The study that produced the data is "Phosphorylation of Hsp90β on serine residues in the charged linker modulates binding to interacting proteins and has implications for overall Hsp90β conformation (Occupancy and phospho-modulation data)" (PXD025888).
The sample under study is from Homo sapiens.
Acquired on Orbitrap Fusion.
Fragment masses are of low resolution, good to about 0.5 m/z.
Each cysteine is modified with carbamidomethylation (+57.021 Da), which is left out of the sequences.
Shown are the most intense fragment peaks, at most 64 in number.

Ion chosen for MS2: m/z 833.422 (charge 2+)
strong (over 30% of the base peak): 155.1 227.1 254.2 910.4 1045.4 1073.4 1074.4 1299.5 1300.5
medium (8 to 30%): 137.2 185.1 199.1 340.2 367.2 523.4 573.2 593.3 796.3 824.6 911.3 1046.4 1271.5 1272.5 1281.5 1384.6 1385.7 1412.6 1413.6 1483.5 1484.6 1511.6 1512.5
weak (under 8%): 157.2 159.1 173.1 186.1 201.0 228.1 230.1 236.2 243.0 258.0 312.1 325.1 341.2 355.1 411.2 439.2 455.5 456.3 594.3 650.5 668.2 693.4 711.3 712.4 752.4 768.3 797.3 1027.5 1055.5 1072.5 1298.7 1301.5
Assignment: unknown